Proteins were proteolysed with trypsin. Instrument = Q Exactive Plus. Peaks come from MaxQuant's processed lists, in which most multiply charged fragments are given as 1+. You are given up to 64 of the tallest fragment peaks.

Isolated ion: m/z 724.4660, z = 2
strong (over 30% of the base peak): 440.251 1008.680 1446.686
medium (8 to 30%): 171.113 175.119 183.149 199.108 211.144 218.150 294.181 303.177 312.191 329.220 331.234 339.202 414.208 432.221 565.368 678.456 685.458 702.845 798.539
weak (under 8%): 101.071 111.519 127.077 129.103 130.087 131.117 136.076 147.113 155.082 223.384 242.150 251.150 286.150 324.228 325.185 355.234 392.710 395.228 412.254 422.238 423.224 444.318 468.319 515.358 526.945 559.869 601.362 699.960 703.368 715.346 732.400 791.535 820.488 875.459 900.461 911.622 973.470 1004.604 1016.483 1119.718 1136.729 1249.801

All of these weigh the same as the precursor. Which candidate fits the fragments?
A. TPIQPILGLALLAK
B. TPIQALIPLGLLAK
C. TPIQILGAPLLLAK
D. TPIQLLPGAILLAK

A, i.e. TPIQPILGLALLAK. Matched b and y fragment ions: 16 for A, 11 for B, 11 for C and 13 for D.

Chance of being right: 0.99
Peak assignments:
1008.680  y10
440.251  b4
199.108  b2
312.191  b3
171.113  a2
339.202  int. PIQ
183.149  int. PI-CO
685.458  y7
294.181  b3-H2O
218.150  y2
211.144  int. PI
331.234  y3
798.539  y8
565.368  int. PILGLA
242.150  int. IQ
147.113  y1
129.103  y1-H2O
444.318  y4
422.238  b4-H2O
101.071  Q immonium
911.622  y9
1136.729  y11
1119.718  y11-NH3
1004.604  b10
515.358  y5
412.254  a4
820.488  b8
130.087  y1-NH3
1249.801  y12
423.224  b4-NH3
355.234  int. LGLA
324.228  int. PIL